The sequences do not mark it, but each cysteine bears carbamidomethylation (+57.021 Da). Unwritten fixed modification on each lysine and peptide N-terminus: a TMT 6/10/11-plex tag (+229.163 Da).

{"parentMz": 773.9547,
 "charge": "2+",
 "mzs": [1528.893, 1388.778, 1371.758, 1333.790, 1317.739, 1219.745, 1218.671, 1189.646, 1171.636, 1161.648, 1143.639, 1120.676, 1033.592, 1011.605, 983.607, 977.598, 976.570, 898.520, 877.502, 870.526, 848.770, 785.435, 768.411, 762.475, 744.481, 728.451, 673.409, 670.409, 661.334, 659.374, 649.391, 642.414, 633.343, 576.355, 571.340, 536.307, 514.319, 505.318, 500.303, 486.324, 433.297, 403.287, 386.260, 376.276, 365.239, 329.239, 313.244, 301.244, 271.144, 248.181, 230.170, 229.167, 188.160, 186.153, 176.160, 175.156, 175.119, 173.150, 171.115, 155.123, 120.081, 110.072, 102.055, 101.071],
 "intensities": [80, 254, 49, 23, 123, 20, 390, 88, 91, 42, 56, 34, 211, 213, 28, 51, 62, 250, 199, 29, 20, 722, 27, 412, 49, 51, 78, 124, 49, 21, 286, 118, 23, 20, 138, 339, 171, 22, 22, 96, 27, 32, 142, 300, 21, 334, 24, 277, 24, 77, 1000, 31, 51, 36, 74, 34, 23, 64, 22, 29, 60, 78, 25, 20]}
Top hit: VGQGVDILCK - 99%
Modifications: only the fixed ones
Precursor mass error: -0.4 ppm
Matched intensity: 77%
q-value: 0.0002
Organism: Staphylococcus aureus
Measured neutral mass: 1545.895 Da
Identified fragments:
- intact tag, 230.170
- b6, 785.435
- y4, 762.475
- y9, 1218.671
- y2, 536.307
- b1, 329.239
- y1, 376.276
- y3, 649.391
- a1, 301.244
- b7, 898.520
- b8, 1011.605
- y7, 1033.592
- y5, 877.502
- b3, 514.319
- b2, 386.260
- b4, 571.340
- b5, 670.409
- a5, 642.414
- a3, 486.324
- b9, 1171.636
- y6, 976.570
- y8-18, 1143.639
- y8, 1161.648
- a7, 870.526
- a8, 983.607
- b6-17, 768.411
- Q immonium, 101.071

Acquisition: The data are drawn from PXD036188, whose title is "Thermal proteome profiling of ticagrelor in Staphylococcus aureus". The sample material stems from Staphylococcus aureus. Recorded for this sample: tmt mix: ticagrelor doses and temperatures (2D thermal proteome profiling). The protein sample was treated with trypsin for digestion. Spectra from Q Exactive.